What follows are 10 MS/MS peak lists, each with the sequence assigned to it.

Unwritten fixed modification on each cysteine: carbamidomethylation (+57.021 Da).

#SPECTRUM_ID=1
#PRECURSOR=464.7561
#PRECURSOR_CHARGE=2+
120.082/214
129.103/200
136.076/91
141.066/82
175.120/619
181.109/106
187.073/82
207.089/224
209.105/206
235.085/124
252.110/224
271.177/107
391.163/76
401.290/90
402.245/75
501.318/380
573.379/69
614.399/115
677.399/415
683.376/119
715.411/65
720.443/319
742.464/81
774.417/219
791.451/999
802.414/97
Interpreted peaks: y6 = 791.451 | y1 = 175.120 | y5 = 677.399 | b2 = 252.110 | y6-17 = 774.417 | imm(F) = 120.082 | b2-17 = 235.085 | y2-17 = 271.177 | y3 = 401.290 | int. NFE = 391.163
Hits: {"HNFELLR": 0.98}

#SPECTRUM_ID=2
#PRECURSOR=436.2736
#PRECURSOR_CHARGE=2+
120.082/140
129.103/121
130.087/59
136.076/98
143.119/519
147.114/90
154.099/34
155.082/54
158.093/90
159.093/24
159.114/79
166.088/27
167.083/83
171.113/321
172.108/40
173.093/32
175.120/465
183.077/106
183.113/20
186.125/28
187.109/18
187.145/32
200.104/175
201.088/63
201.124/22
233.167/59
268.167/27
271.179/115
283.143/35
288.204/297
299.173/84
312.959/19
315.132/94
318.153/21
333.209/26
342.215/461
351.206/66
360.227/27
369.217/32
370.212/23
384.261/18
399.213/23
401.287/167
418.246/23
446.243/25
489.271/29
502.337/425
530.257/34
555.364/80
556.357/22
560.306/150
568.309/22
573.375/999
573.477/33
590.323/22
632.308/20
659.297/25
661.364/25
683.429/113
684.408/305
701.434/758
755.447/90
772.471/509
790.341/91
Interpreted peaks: y5 = 573.375 | y6 = 701.434 | a2 = 143.119 | y7 = 772.471 | y1 = 175.120 | y6-18^2 = 342.215 | y4 = 502.337 | b2 = 171.113 | y6-17 = 684.408 | y2 = 288.204 | int. AQ = 200.104 | y3 = 401.287 | a3 = 271.179 | y6-18 = 683.429 | y7-17 = 755.447 | y1-17 = 158.093 | b3 = 299.173 | y5-18 = 555.364 | int. AT-18 = 155.082 | int. AQ-28 = 172.108 | int. AT = 173.093 | b4 = 370.212 | y3-17 = 384.261
Hits: {"VAQATILR": 0.99}

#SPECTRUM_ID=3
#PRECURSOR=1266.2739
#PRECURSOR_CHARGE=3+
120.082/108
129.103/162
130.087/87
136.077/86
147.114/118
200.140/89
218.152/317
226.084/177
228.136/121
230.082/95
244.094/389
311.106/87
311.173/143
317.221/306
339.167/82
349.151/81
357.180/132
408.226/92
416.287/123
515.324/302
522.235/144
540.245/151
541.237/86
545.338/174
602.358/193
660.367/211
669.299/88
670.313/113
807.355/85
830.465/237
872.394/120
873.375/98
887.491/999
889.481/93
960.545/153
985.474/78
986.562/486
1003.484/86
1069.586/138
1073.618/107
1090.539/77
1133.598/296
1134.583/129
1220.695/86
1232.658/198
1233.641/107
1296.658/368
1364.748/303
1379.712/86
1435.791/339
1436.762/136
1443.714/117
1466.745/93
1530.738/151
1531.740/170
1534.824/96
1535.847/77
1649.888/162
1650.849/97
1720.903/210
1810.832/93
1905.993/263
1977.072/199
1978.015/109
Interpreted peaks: y9 = 887.491 | y10 = 986.562 | b2 = 244.094 | y12 = 1296.658 | y2 = 218.152 | y3 = 317.221 | y11 = 1133.598 | y8 = 830.465 | y6 = 660.367 | y12-64 = 1232.658 | b2-18 = 226.084 | y5 = 545.338 | y14 13C = 1531.740 | y1-18 = 129.103 | b5-18 = 540.245 | y14 = 1530.738 | b3 = 357.180 | y4 = 416.287 | int. NI = 228.136 | b8-18 = 872.394 | y1 = 147.114 | y13 = 1443.714 | imm(F) = 120.082 | b8-17 = 873.375 | y2-18 = 200.140 | int. YM[+15.9949] = 311.106 | y1-17 = 130.087 | b5-17 = 541.237 | b9 = 1003.484 | imm(Y) = 136.077 | b3-18 = 339.167 | int. NSF = 349.151 | b9-18 = 985.474
Hits: {"ENINSFQGLLDGKYDDLSEQSFYM[+15.9949]VGGIDEVVAK": 0.90}

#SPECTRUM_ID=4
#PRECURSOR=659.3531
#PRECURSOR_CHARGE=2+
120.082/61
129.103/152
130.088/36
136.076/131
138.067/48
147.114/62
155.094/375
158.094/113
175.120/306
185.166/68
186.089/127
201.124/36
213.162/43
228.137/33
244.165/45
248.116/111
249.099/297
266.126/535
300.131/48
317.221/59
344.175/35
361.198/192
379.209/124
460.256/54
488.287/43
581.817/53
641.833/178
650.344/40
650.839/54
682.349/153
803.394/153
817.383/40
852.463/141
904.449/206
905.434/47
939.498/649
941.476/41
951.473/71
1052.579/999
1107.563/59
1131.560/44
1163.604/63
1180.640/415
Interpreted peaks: y10 = 1052.579 | y9 = 939.498 | b2 = 266.126 | y11 = 1180.640 | y1 = 175.120 | b2-17 = 249.099 | b3-18 = 361.198 | y6 = 682.349 | y8 = 852.463 | imm(Y) = 136.076 | b3 = 379.209 | y1-17 = 158.094 | b2-18 = 248.116 | y11-17 = 1163.604 | precursor-17^2 = 650.839 | y11-18^2 = 581.817 | precursor-18^2 = 650.344 | int. IS = 201.124
Hits: {"HQISGLSSLGYR": 0.99}

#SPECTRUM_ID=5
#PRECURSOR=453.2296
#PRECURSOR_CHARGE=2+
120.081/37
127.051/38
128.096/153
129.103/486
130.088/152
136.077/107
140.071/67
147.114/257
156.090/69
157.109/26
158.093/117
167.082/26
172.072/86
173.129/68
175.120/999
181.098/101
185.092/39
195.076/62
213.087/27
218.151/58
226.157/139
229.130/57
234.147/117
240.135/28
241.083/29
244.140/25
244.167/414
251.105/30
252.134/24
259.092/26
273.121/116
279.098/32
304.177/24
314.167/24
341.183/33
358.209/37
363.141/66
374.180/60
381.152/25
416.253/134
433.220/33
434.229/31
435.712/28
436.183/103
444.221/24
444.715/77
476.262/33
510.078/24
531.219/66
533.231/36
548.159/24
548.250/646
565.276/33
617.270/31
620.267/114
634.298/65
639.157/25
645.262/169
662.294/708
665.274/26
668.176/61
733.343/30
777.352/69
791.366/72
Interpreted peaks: b5 = 662.294 | b4 = 548.250 | y1-18 = 129.103 | y2 = 244.167 | y1 = 147.114 | b5-17 = 645.262 | y1-17 = 130.088 | y2-18 = 226.157 | precursor-17^2 = 444.715 | b4-17 = 531.219 | a5 = 634.298 | imm(F) = 120.081 | y3 = 358.209 | y3-17 = 341.183 | b3 = 433.220 | precursor-18^2 = 444.221 | b2 = 304.177
Hits: {"RFEDNPK": 0.99}

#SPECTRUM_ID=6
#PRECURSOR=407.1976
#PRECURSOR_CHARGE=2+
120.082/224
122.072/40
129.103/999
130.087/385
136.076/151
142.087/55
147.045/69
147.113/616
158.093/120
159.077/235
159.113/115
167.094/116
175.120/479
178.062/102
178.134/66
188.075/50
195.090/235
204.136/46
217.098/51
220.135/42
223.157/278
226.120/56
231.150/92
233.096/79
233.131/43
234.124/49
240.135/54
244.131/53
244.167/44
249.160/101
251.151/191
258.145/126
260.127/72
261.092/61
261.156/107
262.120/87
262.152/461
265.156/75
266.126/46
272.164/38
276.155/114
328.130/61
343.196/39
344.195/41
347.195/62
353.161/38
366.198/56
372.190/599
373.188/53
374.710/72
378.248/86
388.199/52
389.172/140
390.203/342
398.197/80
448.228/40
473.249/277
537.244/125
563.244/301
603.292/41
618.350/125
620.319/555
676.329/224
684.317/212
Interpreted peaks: y1 = 175.120 | y2 = 262.152 | y5 = 563.244 | a2 = 223.157 | y6 = 676.329 | b2 = 251.151 | y1-17 = 158.093 | precursor-18^2 = 398.197
Hits: {"HLGEDSR": 0.95}

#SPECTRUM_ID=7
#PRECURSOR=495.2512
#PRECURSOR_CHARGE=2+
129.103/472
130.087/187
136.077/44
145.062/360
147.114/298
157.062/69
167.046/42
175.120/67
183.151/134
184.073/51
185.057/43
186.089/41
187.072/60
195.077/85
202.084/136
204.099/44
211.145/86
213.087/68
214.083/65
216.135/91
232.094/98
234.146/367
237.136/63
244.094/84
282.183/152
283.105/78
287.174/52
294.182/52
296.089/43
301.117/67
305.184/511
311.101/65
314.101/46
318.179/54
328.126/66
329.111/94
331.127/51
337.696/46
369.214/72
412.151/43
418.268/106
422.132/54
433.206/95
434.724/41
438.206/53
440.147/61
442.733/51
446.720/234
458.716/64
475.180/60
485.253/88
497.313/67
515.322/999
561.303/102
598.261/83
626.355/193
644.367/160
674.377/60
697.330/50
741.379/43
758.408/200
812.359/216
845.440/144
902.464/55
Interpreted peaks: y5 = 515.322 | y3 = 305.184 | y1-18 = 129.103 | y2 = 234.146 | b2 = 145.062 | y1 = 147.114 | y7 = 758.408 | y6-18 = 626.355 | y1-17 = 130.087 | y6 = 644.367 | int. PIA = 282.183 | y8 = 845.440 | int. SN = 202.084 | int. PI-28 = 183.151 | y4 = 418.268 | b3 = 232.094 | b4-17 = 329.111 | y2-18 = 216.135 | int. PI = 211.145 | int. NE = 244.094 | int. PIAS = 369.214 | y5-18 = 497.313 | b4-18 = 328.126 | b3-18 = 214.083 | b5 = 475.180 | y9 = 902.464 | y3-18 = 287.174 | int. SNE = 331.127 | int. SN-18 = 184.073 | y9-18^2 = 442.733 | a3 = 204.099 | y7-17 = 741.379
Hits: {"SGSNEPIASK": 0.99}

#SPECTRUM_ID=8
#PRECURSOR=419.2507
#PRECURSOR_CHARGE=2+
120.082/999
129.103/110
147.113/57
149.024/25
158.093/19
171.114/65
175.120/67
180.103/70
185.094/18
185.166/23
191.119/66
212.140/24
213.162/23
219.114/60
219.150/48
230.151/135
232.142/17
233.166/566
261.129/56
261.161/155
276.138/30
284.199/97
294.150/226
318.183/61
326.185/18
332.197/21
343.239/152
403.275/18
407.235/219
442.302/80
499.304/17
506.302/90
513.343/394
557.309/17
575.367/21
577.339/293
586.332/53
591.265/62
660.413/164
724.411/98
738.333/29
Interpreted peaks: imm(F) = 120.082 | a2 = 233.166 | y5-64 = 513.343 | y5 = 577.339 | y2 = 294.150 | y3 = 407.235 | y6-64 = 660.413 | b2 = 261.161 | y2-64 = 230.151 | y1-18 = 129.103 | y6 = 724.411 | int. AVL = 284.199 | y4 = 506.302 | y4-64 = 442.302 | int. FA-28 = 191.119 | int. AV = 171.114 | int. FAV = 318.183 | int. FA = 219.114 | y1 = 147.113 | int. LM[+15.9949] = 261.129 | y2-18 = 276.138 | int. VL-28 = 185.166 | int. VL = 213.162 | b3 = 332.197
Hits: {"LFAVLM[+15.9949]K": 0.99}

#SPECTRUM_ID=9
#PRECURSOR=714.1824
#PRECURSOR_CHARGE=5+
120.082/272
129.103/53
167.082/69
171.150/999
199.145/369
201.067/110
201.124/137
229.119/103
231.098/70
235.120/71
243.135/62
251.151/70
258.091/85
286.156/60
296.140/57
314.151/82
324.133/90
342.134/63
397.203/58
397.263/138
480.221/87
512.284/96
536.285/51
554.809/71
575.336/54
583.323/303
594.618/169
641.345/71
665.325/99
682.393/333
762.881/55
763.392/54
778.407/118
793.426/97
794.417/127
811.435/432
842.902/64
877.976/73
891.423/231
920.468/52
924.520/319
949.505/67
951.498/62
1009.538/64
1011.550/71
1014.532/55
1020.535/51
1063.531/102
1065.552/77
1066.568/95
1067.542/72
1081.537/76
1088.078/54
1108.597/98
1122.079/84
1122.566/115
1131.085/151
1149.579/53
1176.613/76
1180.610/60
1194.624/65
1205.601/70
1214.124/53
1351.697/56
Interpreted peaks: a2 = 171.150 | y7 = 811.435 | b2 = 199.145 | y6 = 682.393 | y8 = 924.520 | y5 = 583.323 | imm(F) = 120.082 | y3 = 397.263 | int. SL = 201.124 | y14^2 = 794.417 | int. VE = 229.119 | y10 = 1108.597 | y7-18 = 793.426 | y4 = 512.284 | int. ADH = 324.133 | int. HVEN = 480.221 | int. PH = 235.120 | y10^2 = 554.809 | y9 = 1011.550 | int. HL = 251.151 | y11-17 = 1205.601 | int. ET = 231.098 | int. LE = 243.135 | y12 = 1351.697 | y18^2 = 1014.532 | y19^2 = 1088.078 | int. PHLLN = 575.336 | y1-18 = 129.103
Hits: {"VVEETFPHLLNIFNNLVHVENPSLEVADHIK": 0.90}

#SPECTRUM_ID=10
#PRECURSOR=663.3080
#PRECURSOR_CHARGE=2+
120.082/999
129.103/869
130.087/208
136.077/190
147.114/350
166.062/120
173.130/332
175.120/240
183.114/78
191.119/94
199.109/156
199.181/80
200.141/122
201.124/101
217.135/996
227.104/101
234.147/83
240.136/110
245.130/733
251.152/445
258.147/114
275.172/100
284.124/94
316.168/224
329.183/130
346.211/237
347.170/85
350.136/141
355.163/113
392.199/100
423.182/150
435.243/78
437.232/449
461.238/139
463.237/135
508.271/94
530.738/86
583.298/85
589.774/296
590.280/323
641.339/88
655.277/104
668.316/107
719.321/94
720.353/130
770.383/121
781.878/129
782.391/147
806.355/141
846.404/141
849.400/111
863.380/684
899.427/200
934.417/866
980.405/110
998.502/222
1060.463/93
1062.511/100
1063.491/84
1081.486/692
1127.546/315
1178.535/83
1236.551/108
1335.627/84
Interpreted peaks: imm(F) = 120.082 | a2 = 217.135 | y1-18 = 129.103 | y9 = 934.417 | b2 = 245.130 | y10 = 1081.486 | y8 = 863.380 | y1 = 147.114 | y5 = 590.280 | y11^2 = 589.774 | y3 = 346.211 | int. PFA = 316.168 | y1-17 = 130.087 | y7 = 806.355 | y4 = 461.238 | b4 = 463.237 | y3-17 = 329.183 | y2-17 = 258.147 | b9 = 980.405 | y2 = 275.172 | b3 = 392.199 | y6 = 719.321 | y11 = 1178.535 | a4 = 435.243
Hits: {"FPFAGSEEDAQK": 0.99}

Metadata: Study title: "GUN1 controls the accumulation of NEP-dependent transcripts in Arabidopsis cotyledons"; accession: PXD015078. Source species: Arabidopsis thaliana. Cleavage enzyme: trypsin. The mass spectrometer was Q Exactive.